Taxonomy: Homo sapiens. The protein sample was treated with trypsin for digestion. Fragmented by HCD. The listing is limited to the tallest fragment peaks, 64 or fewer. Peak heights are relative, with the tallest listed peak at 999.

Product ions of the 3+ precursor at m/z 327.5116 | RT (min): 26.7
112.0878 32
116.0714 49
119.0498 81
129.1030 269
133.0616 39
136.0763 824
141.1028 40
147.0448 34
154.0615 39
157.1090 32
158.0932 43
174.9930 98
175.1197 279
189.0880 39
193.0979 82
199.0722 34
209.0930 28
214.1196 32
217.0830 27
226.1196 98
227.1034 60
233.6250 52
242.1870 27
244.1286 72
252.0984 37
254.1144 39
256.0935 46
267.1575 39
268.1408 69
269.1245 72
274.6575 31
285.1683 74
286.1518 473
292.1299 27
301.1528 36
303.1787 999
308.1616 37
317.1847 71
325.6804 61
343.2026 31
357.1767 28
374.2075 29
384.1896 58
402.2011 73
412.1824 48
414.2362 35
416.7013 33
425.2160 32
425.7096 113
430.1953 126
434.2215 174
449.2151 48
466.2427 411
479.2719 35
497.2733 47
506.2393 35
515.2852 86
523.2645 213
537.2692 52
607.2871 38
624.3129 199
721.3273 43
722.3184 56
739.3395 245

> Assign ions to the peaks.
y1	175.1197
y2	303.1787
y3	466.2427
y3++	233.6250
y4	523.2645
y5	624.3129
y6	739.3395
y7++	434.2215
b2	242.1870
b5	515.2852
y1-H2O	157.1090
y1-NH3	158.0932
y2-H2O	285.1683
y2-NH3	286.1518
y3-NH3	449.2151
y4-NH3	506.2393
y5-NH3	607.2871
y6-H2O	721.3273
y6-NH3	722.3184
y7-H2O++	425.2160
y7-NH3++	425.7096
b5-H2O	497.2733
internal DT-CO	189.0880
internal DT-H2O	199.0722
internal DT	217.0830
internal KD	244.1286
internal YQ	292.1299
internal KDTG	402.2011
immonium R-NH3	112.0878
immonium Y	136.0763

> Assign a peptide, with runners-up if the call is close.
LKDTGYQR (prob. 0.99)

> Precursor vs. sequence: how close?
m/z calculated: 327.5102. Resulting error: +4.4 ppm.

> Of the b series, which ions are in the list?
b2 and b5.